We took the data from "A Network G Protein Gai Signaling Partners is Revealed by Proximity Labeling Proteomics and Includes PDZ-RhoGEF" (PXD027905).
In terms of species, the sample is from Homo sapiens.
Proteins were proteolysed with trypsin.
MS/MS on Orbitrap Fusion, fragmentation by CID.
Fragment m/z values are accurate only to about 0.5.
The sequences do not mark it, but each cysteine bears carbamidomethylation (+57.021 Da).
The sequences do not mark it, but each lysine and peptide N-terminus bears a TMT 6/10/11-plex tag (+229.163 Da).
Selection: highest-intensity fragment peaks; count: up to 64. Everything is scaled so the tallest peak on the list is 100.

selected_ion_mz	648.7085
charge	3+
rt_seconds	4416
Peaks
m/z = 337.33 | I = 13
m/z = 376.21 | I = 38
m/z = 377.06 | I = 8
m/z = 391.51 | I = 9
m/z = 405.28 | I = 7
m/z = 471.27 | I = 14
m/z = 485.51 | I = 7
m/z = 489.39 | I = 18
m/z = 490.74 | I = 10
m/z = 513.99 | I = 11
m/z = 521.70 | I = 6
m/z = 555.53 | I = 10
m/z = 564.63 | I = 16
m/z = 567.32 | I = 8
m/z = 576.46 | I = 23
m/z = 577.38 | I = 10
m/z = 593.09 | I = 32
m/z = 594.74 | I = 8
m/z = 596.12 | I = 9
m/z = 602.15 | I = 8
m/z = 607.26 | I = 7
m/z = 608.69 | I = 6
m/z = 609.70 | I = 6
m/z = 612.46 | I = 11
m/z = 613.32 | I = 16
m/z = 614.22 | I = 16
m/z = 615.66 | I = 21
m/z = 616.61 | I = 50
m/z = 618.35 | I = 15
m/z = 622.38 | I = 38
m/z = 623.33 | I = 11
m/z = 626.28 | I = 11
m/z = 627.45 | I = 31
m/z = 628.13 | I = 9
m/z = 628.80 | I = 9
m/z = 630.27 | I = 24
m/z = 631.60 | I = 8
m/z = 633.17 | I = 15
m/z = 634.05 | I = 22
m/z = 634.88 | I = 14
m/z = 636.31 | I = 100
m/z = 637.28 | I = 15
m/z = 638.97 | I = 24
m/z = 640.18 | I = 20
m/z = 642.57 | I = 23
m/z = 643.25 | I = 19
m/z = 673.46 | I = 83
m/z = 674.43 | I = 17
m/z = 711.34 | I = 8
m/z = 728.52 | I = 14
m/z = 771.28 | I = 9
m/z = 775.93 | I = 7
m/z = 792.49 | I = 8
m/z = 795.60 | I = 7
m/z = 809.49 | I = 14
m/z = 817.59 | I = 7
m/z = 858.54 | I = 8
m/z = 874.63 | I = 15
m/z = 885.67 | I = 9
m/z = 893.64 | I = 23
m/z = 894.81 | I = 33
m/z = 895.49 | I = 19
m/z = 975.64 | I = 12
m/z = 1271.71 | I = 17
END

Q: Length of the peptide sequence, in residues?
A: 14 amino acid residues.

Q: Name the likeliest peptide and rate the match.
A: RQPVVCTGGSPSIK (99%)

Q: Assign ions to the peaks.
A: 337.33: y4 2+; 376.21: y1; 377.06: y1 iso1; 405.28: b5 2+; 485.51: b6 2+; 489.39: y2; 555.53: b8-H2O 2+; 564.63: b8 2+; 576.46: y3; 577.38: y3 iso1; 593.09: b9 2+; 627.45: b10-H2O 2+; 636.31: b10 2+; 673.46: y4; 674.43: y4 iso1; 728.52: b12 2+; 775.93: b13-H2O 2+; 792.49: b5-NH3; 809.49: b5; 817.59: y6; 874.63: y7; 975.64: y8; 1271.71: b10

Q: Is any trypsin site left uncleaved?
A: Missed sites: 1, after R1.

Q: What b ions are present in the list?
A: b5, b6, b8, b9, b10 and b12.

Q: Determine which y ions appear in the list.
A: y1, y2, y3, y4, y6, y7 and y8.